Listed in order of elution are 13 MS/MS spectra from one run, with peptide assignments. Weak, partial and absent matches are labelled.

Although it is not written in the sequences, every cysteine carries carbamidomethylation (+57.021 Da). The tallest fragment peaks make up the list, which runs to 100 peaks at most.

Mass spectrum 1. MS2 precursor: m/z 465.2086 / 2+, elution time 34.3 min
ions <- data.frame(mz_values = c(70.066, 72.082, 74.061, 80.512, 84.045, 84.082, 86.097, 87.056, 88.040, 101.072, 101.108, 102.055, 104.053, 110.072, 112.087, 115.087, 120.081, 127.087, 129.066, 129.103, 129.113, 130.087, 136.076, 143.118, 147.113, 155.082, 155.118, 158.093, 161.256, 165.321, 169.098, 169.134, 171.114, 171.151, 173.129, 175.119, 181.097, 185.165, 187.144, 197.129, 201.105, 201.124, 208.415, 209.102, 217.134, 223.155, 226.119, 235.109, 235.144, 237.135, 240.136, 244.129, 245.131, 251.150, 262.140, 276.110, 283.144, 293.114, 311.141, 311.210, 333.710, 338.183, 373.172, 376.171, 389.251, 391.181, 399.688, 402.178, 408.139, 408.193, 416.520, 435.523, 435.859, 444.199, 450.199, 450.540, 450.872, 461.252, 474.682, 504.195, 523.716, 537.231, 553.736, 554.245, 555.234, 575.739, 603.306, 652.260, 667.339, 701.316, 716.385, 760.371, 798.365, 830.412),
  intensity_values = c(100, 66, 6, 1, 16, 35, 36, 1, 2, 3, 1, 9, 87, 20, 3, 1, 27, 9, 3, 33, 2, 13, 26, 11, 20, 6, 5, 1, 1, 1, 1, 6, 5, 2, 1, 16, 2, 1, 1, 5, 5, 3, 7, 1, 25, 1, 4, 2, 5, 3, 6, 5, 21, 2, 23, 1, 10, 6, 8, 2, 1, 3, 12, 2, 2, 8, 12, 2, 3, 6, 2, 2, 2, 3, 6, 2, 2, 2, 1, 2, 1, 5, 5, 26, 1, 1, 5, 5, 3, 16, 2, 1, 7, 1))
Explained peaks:
70.066	Imm-P
84.045	Imm-E-18
84.082	Imm-K-17
88.040	Imm-D
101.108	Imm-K
102.055	Imm-E
104.053	Imm-M
120.081	Imm-F
129.103	y1-18
130.087	y1-17
136.076	Imm-Y
147.113	y1
201.105	a2
217.134	PF-28 internal
244.129	y2-18
245.131	PF internal
262.140	y2
283.144	FY-28 internal
293.114	YE internal
311.141	FY internal
373.172	y3-18
376.171	b3
391.181	y3
399.688	y6(2+)
408.139	YED internal
408.193	PFY internal
537.231	PFYE internal
554.245	y4
652.260	PFYED internal
701.316	y5
798.365	y6
Ranking: {"MPFYEDK": 0.99}
Modified residues: none; Bond coverage: 6 of 6; Neutral mass: 928.403 Da; Cleavage: one end was not made by the enzyme; Residues the ladder does not order: none

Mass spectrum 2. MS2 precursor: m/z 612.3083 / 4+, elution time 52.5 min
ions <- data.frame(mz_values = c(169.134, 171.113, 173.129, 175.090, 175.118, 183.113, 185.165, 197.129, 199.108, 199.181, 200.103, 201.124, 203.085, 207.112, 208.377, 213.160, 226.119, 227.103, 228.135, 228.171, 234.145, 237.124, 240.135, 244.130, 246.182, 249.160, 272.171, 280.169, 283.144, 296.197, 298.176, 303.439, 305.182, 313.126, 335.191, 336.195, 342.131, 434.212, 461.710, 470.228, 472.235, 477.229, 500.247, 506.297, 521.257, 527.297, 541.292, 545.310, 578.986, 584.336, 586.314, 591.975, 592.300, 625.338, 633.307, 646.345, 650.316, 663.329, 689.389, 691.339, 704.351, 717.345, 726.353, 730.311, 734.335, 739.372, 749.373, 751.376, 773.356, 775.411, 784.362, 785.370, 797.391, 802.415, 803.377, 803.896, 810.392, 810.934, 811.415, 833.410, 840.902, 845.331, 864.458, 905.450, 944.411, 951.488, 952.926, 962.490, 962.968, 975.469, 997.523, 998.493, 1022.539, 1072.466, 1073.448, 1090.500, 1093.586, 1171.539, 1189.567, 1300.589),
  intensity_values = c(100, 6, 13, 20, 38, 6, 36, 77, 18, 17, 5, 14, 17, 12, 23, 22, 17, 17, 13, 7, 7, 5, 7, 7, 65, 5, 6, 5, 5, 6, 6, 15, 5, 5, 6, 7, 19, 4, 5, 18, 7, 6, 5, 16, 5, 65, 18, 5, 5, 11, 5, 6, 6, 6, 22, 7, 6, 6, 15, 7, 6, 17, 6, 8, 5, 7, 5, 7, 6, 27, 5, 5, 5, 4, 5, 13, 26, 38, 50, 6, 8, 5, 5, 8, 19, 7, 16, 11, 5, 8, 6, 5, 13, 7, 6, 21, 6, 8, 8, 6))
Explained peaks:
169.134	a2
197.129	b2
228.171	y2-18
246.182	y2
296.197	b3
342.131	PED internal
472.235	y4-18
500.247	REDV internal
646.345	y5
650.316	y11-18(2+)
717.345	y18(3+)
734.335	PEDKYT internal
840.902	y14(2+)
975.469	y8
1090.500	y9
1171.539	y10-18
1189.567	y10
1300.589	y11-17
Ranking: {"VPVPEDKYTVQVDAEEREDVK as its M+1 isotope": 0.55, "VPVPEDKYTVQ(deam)VDAEEREDVK": 0.20}
Neutral mass: 2445.204 Da (M+1 peak)

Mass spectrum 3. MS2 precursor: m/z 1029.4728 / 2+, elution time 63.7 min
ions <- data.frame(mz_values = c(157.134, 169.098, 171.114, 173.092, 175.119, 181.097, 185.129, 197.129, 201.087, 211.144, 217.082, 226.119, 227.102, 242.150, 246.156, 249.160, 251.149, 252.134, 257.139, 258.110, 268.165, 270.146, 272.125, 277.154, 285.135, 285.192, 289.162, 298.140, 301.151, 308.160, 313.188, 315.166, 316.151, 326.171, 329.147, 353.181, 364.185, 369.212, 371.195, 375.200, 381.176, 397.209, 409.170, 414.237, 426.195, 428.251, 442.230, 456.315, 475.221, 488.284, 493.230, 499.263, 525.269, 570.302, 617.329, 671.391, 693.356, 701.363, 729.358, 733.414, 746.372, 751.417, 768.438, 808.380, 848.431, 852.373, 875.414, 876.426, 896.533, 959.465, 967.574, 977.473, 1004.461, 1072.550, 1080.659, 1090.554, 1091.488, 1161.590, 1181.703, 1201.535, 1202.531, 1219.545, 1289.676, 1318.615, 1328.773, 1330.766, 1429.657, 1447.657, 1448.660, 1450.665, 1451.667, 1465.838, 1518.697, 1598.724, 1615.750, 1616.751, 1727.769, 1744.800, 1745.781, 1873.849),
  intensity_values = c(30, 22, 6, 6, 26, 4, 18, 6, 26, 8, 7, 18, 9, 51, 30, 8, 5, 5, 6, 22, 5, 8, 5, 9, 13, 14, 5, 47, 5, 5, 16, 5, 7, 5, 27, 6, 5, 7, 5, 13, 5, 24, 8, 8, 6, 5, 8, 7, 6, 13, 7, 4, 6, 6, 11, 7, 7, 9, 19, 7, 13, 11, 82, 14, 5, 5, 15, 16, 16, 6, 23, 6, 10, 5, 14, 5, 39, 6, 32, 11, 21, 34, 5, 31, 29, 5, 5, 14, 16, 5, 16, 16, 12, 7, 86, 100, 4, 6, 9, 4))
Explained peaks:
157.134	a2
175.119	y1
185.129	b2
242.150	b3
246.156	y2
258.110	GAE internal
285.192	a4
298.140	AEP internal
313.188	b4
315.166	VQS internal
371.195	IGAE internal
375.200	y3
397.209	PAEV internal
414.237	a5
442.230	b5
488.284	y4
525.269	PAEVQ internal
617.329	y5
746.372	y6
808.380	y14(2+)
875.414	y7
1004.461	y8
1091.488	y9
1201.535	y10-18
1202.531	y10-17
1219.545	y10
1318.615	y11
1429.657	y12-18
1447.657	y12
1448.660	y12 isotope
1518.697	y13
1598.724	y14-17
1615.750	y14
1616.751	y14 isotope
1727.769	y15-17
1744.800	y15
Ranking: {"AIGAEPAEVQSEEEEIEAR as its M+1 isotope": 0.90}
Modified residues: none; Bond coverage: 17 of 18; Neutral mass: 2056.931 Da (M+1 peak); Residues the ladder does not order: A1-I2

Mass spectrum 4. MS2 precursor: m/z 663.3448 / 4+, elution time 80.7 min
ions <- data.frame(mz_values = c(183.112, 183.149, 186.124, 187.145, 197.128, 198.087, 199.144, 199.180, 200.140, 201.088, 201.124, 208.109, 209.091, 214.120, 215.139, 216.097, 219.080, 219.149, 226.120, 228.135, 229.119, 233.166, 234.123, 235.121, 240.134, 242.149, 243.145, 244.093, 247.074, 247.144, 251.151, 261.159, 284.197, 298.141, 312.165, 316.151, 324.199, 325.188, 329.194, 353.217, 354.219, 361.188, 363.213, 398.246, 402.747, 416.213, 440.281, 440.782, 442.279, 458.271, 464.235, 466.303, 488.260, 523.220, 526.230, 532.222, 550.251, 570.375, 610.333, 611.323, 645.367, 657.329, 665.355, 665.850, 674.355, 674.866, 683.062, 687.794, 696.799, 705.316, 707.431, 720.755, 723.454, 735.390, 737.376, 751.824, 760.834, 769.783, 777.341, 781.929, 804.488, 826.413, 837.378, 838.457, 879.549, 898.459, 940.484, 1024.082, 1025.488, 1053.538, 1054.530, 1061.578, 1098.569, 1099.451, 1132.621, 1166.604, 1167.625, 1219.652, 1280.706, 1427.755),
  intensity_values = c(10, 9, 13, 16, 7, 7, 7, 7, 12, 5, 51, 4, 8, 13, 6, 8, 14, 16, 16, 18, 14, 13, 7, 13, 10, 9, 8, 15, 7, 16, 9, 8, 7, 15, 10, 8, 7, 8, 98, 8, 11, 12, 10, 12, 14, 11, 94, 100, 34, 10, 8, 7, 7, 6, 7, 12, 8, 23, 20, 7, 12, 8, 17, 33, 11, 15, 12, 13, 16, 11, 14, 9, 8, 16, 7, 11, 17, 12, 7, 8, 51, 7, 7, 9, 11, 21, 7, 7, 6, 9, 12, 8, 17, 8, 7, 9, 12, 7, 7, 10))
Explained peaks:
284.197	b3
312.165	y3-17
329.194	y3
354.219	y6(2+)
363.213	PHK internal
398.246	b4
402.747	y7(2+)
442.279	y4
458.271	y8-17(2+)
570.375	y5
610.333	y11(2+)
665.355	y12-18(2+)
665.850	y12-17(2+)
674.355	y12(2+)
707.431	y6
737.376	b7-17
804.488	y7
940.484	b8
1061.578	y9
1132.621	y10
1219.652	y11
Ranking: {"LGLNLDQWM(ox)TIQSAEQPHKIPGR as its M+2 isotope": 0.70, "LGLNLDQWM(ox)TIQ(deam)SAEQPHKIPGR as its M+1 isotope": 0.10, "LGLN(deam)LDQWM(ox)TIQSAEQPHKIPGR as its M+1 isotope": 0.10, "LGLNLDQ(deam)WM(ox)TIQSAEQPHKIPGR as its M+1 isotope": 0.10}
Neutral mass: 2649.350 Da (M+2 peak)

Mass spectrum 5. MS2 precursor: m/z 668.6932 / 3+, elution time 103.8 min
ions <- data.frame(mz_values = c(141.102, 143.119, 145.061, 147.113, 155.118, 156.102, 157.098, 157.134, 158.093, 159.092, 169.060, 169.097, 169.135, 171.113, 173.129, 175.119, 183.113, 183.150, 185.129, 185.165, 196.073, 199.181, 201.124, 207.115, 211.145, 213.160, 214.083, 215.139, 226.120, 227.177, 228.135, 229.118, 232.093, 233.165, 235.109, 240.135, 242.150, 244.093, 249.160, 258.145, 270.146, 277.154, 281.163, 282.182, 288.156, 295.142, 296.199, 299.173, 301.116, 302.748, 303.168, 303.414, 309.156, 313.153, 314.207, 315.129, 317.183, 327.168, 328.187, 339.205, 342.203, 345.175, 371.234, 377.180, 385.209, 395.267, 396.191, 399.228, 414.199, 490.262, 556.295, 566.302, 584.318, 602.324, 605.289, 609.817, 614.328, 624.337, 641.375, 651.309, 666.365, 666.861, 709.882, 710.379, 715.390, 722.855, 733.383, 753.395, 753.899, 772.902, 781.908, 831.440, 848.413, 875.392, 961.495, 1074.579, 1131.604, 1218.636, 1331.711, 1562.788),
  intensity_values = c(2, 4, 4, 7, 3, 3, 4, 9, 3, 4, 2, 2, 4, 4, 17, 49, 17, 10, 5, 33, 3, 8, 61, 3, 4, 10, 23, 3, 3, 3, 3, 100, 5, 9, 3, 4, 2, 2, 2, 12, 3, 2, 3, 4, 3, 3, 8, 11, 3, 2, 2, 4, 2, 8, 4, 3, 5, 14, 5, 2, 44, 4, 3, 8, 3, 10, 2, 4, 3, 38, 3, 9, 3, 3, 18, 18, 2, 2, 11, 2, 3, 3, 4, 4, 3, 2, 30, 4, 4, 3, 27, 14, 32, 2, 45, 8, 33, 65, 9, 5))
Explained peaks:
143.119	GI-28 internal
145.061	GS internal
157.098	VG internal
158.093	y1-17
171.113	GI internal
175.119	y1
185.165	LV-28 internal
199.181	IL-28 internal
201.124	a2
213.160	LV internal
214.083	GSS-18 internal
227.177	IL internal
229.118	b2
232.093	GSS internal
240.135	ISG-18 internal
258.145	ISG internal
270.146	SSI-18 internal
288.156	SSI internal
314.207	a3
328.187	DLV internal
342.203	b3
345.175	GSSI internal
377.180	y3
385.209	DLVG internal
399.228	GILD internal
490.262	y4
566.302	y10(2+)
605.289	y5
609.817	y11(2+)
666.365	y12(2+)
666.861	y12(2+) isotope
709.882	y13(2+)
710.379	y13(2+) isotope
733.383	y6
753.395	y14(2+)
753.899	y14(2+) isotope
772.902	y15-18(2+)
781.908	y15(2+)
831.440	y16(2+)
848.413	y7
961.495	y8
1074.579	y9
1131.604	y10
1218.636	y11
1331.711	y12
Ranking: {"IDLVGSSISGILDKDLSDR as its M+1 isotope": 0.90}
Modified residues: none; Bond coverage: 16 of 18; Neutral mass: 2003.058 Da (M+1 peak); Residues the ladder does not order: I1-D2, S17-D18

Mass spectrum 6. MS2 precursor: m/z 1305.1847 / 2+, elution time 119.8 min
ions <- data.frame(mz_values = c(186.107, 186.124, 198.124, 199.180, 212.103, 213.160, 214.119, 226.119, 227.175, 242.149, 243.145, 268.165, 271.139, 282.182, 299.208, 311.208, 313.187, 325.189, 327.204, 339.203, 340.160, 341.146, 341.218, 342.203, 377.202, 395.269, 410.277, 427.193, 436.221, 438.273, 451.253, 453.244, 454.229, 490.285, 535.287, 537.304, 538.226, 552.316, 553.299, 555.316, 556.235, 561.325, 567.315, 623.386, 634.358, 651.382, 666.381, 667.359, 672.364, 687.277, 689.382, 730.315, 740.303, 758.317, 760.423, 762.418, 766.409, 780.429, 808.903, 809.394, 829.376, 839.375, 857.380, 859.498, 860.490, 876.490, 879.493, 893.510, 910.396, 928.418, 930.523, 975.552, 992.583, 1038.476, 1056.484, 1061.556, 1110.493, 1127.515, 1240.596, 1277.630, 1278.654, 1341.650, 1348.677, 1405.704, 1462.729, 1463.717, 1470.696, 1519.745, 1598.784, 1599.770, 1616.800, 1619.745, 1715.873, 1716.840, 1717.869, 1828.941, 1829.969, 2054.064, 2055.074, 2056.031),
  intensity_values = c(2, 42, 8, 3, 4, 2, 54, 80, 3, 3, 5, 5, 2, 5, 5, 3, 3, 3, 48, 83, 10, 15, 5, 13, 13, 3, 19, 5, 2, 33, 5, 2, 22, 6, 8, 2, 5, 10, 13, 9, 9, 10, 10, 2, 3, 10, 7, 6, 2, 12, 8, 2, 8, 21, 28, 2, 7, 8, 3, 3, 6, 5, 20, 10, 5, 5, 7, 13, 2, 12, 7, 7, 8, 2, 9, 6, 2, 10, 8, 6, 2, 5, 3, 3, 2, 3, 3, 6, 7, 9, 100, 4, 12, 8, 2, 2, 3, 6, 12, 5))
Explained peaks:
186.124	a2
198.124	PQ-28 internal
199.180	LL-28 internal
212.103	PGG internal
213.160	VL internal
214.119	b2
226.119	PQ internal
227.175	LL internal
242.149	QL internal
271.139	AQA internal
299.208	a3
313.187	QAL internal
327.204	b3
339.203	PQL internal
340.160	PGGGA internal
341.146	DPQ internal
341.218	QLV internal
342.203	LLD internal
377.202	y3
427.193	PGGGAS internal
438.273	PQLV internal
454.229	LDPQ internal
490.285	y4
537.304	b5-18
555.316	b5
561.325	y5
634.358	b6-18
672.364	y6-17
689.382	y6
760.423	y7
762.418	b7-18
780.429	b7
808.903	y17(2+)
859.498	y8
876.490	b8-17
893.510	b8
930.523	y9
975.552	b9-17
992.583	b9
1061.556	y10
1277.630	y12
1348.677	y13
1405.704	y14
1462.729	y15
1519.745	y16
1598.784	y17-18
1599.770	y17-17
1616.800	y17
1715.873	y18
1828.941	y19
2054.064	y21
2055.074	y21 isotope
Ranking: {"NVLLDPQLVPGGGASEMAVAQALTEK as its M+1 isotope": 0.99}
Modified residues: none; Bond coverage: 19 of 25; Neutral mass: 2608.355 Da (M+1 peak); Residues the ladder does not order: N1-V2, L4-D5, P6-Q7, S15-E16, T24-K26

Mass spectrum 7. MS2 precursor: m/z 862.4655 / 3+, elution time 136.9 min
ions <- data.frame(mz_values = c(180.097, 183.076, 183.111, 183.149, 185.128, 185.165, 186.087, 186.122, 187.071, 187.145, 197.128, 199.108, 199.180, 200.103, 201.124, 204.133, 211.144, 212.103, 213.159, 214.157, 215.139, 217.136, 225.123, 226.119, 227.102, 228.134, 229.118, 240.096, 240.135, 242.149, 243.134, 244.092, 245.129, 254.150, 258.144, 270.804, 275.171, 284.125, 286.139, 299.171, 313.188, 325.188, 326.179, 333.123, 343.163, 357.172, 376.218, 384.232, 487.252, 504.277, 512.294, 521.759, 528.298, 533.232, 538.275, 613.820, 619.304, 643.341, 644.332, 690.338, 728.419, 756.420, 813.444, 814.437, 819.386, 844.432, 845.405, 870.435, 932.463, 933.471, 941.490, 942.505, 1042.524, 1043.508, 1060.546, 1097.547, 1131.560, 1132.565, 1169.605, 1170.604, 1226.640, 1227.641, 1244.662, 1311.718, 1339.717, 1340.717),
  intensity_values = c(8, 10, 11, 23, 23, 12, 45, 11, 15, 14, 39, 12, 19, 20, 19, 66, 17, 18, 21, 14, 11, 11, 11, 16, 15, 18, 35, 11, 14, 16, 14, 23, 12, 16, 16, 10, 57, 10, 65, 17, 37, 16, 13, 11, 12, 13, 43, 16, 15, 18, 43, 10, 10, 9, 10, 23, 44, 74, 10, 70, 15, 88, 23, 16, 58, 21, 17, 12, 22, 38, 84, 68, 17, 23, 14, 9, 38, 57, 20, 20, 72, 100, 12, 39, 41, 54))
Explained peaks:
180.097	y4-17(2+)
185.128	LA internal
186.087	GQ internal
186.122	y2-18
187.071	AD internal
200.103	AQ internal
201.124	ID-28 internal
204.133	y2
214.157	QI-28 internal
215.139	LE-28 internal
225.123	LE-18 internal
228.134	VQ internal
229.118	ID internal
242.149	QI internal
243.134	LE internal
244.092	DQ internal
258.144	y3-17
275.171	y3
286.139	IDG internal
299.171	IGQ internal
313.188	LAQ internal
376.218	y4
384.232	b3
487.252	y5-17
504.277	y5
512.294	b4
521.759	y10-18(2+)
613.820	b11(2+)
619.304	y6
643.341	b5
690.338	y7
728.419	a6
756.420	b6
813.444	b7
819.386	y8
932.463	y9
933.471	y9 isotope
941.490	b8
1042.524	y10-18
1043.508	y10-17
1060.546	y10
1131.560	y11
1132.565	y11 isotope
1169.605	b10
1170.604	b10 isotope
1226.640	b11
1227.641	y12-17
1244.662	y12
1311.718	a12
1339.717	b12
1340.717	y13-17
Ranking: {"RVQQMIGQIDGLLAQLEADQTAGK as its M+2 isotope": 0.99}
Modified residues: none; Bond coverage: 19 of 23; Neutral mass: 2584.375 Da (M+2 peak); Residues the ladder does not order: R1-Q3, I9-D10, G23-K24

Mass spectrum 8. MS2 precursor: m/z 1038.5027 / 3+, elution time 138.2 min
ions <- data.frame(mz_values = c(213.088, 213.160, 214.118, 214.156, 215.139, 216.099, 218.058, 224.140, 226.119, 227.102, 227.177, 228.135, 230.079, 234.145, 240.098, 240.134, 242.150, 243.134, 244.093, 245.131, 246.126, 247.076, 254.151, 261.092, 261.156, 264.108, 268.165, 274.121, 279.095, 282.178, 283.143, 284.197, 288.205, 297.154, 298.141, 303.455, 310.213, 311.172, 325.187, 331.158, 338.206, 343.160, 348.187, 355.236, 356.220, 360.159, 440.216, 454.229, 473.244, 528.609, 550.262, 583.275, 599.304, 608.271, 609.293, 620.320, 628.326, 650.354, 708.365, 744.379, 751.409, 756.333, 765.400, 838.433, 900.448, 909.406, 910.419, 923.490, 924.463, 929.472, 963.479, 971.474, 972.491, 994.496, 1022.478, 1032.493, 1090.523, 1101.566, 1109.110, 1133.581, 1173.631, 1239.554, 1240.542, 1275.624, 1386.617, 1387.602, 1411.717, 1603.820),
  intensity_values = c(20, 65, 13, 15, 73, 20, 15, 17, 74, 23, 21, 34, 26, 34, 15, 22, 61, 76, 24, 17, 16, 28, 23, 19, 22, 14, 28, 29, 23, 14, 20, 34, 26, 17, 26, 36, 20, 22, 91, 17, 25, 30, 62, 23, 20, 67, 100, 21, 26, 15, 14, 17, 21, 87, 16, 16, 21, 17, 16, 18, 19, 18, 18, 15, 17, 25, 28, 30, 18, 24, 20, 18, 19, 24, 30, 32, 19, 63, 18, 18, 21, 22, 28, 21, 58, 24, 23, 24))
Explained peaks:
215.139	a2
234.145	y2
243.134	b2
311.172	NPV internal
325.187	PVQ internal
331.158	y3-17
338.206	b3-18
343.160	IND internal
348.187	y3
356.220	b3
360.159	VME internal
440.216	ENPV internal
454.229	LENP internal
599.304	b5
608.271	y5
909.406	y8
923.490	b8
1022.478	y9
1239.554	y11
1386.617	y12
Ranking: {"ELLENPVQPINDLSYFGCLDSVMENSK as its M+2 isotope": 0.75, "ELLENPVQPIN(deam)DLSYFGCLDSVMENSK as its M+1 isotope": 0.10}
Neutral mass: 3112.486 Da (M+2 peak)

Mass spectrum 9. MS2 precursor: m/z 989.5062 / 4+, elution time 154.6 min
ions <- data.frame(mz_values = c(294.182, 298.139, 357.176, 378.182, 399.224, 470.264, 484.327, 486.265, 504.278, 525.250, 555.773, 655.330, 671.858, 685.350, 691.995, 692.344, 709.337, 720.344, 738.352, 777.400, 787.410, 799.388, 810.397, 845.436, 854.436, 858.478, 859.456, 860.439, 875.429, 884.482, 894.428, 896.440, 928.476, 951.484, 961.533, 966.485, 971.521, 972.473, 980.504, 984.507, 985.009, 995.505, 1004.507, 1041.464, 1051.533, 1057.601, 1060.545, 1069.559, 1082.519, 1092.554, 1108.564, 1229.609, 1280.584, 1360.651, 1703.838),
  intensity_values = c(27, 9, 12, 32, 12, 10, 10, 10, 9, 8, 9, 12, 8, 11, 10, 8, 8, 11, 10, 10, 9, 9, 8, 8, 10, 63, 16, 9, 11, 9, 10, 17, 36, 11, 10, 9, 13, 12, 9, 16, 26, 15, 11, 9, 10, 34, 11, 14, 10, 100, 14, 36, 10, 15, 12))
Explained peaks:
294.182	y2
399.224	VADL internal
486.265	b4-18
504.278	b4
685.350	b12(2+)
738.352	y6
894.428	b7
896.440	y8
984.507	b18(2+)
985.009	precursor-17(4+)
995.505	y9
1060.545	b9-18
1069.559	b20(2+)
1092.554	y10
1229.609	y11
1360.651	y12
1703.838	y15
Ranking: {"FLKDQDFLAGPHISVADLVAITELMHPVSAGCQVFK as its M+1 isotope": 0.90}
Modified residues: only the fixed ones; Bond coverage: 13 of 35; Neutral mass: 3953.996 Da (M+1 peak); Residues the ladder does not order: F1-D4, Q5-F7, L8-H12, I13-L18, V19-A20, T22-L24, S29-A30, G31-V34, F35-K36

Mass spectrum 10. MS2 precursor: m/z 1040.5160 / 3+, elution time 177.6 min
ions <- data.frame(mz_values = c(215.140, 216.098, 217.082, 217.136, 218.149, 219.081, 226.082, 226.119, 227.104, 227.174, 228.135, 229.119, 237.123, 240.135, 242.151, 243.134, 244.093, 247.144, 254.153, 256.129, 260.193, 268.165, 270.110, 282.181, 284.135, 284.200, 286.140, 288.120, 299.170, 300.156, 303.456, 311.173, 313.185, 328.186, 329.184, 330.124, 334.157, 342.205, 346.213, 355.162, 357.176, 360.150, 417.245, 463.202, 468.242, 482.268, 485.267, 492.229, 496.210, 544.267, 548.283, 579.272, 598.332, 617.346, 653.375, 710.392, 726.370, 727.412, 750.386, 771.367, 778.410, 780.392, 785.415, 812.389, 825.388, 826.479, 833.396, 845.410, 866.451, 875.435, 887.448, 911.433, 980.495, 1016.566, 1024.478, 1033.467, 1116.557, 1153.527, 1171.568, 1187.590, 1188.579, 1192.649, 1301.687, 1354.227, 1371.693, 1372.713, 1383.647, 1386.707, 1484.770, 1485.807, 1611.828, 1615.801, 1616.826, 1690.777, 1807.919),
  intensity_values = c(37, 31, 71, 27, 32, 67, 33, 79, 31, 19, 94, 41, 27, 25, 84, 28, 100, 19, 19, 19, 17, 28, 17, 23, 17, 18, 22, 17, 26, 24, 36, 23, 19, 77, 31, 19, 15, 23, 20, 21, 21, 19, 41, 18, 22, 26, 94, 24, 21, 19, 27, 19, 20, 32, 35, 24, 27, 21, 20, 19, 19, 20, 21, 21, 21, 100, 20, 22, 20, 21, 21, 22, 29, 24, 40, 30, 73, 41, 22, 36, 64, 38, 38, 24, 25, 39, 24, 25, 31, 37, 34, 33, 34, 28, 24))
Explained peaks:
218.149	y2
329.184	y3-17
346.213	y3
417.245	y4
548.283	y5
826.479	b9
1024.478	y11
1153.527	y12
1192.649	b12-18
1383.647	y14
Ranking: {"VPLIGFAGAPWTLM(ox)TYMVEGGSSSTMAQAK as its M+2 isotope": 0.50, "VPLIGFAGAPWTLMTYM(ox)VEGGSSSTMAQAK as its M+2 isotope": 0.35}
Neutral mass: 3118.526 Da (M+2 peak)

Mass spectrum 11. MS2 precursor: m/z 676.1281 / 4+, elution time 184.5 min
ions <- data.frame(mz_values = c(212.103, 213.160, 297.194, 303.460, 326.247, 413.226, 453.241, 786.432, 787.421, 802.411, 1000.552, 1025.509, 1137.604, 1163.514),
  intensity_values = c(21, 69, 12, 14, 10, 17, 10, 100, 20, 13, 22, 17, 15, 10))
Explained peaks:
212.103	GGP internal
213.160	b2
326.247	b3
413.226	y3
786.432	y6
1000.552	y8
1137.604	y9
Ranking: {"LVLAGGPLGLM(ox)QAVLDHTIPYLHTR": 0.90}
Modified residues: oxidation on M11; Bond coverage: 6 of 24; Neutral mass: 2700.483 Da; Residues the ladder does not order: L1-V2, A4-D16, T18-I19, P20-L22, H23-R25

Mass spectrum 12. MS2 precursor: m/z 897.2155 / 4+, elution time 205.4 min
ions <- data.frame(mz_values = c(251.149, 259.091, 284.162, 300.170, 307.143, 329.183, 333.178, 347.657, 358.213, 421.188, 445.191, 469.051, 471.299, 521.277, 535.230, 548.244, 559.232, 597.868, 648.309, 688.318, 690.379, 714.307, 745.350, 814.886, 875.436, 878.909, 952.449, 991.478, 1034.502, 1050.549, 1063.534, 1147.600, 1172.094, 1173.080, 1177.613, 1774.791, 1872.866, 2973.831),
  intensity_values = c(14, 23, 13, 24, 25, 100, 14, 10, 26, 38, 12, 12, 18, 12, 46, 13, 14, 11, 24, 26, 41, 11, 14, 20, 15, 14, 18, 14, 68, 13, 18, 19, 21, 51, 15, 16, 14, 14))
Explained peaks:
251.149	HL internal
259.091	EE internal
300.170	LW internal
307.143	y2
329.183	b3
358.213	PFI internal
421.188	y3
445.191	SVEE internal
471.299	PFIL internal
535.230	y4
648.309	y5
878.909	y14-17(2+)
1034.502	y8
1147.600	y9
1172.094	y19(2+)
1872.866	y15
Ranking: {"TNIINSVEELKPFILVNDMEHLWSLLNNCK as its M+2 isotope": 0.60, "TNIIN(deam)SVEELKPFILVNDMEHLWSLLNNCK as its M+1 isotope": 0.20, "TNIINSVEELKPFILVN(deam)DMEHLWSLLNNCK as its M+1 isotope": 0.10}
Neutral mass: 3584.833 Da (M+2 peak)

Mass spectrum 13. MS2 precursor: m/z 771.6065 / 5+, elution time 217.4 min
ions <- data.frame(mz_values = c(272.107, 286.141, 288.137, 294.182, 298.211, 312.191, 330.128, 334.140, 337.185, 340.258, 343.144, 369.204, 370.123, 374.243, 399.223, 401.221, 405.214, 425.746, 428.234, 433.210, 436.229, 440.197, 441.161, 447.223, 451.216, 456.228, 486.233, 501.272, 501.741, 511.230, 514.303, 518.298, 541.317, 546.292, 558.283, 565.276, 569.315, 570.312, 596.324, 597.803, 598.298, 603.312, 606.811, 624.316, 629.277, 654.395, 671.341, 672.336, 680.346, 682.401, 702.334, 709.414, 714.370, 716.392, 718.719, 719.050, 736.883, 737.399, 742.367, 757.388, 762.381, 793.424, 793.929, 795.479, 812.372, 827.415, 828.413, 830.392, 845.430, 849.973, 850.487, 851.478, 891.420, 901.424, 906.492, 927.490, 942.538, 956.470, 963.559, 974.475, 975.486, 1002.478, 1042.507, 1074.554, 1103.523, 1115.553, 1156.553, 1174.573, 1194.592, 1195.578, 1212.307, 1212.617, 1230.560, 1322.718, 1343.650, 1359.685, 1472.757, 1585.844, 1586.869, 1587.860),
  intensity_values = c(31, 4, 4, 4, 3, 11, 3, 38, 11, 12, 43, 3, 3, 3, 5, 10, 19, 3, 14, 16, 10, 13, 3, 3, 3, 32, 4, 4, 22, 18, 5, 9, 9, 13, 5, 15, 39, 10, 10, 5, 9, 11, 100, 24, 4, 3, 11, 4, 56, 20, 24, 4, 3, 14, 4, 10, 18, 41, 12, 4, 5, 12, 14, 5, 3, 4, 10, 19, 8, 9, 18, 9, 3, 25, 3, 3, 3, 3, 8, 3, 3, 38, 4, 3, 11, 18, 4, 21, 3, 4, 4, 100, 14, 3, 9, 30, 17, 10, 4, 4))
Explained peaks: nothing assigned
Ranking: none found
Neutral mass: 3852.996 Da

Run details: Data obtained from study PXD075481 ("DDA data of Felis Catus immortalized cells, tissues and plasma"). The sample was obtained from Felis catus. Resource study building a PeptideAtlas of the domestic cat proteome from immortalized feline cell lines, several tissues and serum using DDA proteomics. Tissues come from a single healthy cat, acquired as technical replicate runs; the aim is identification coverage, not comparison between groups. The sample: material: brain tissue; health: healthy. Protease: trypsin. Acquired on Q Exactive HF with HCD.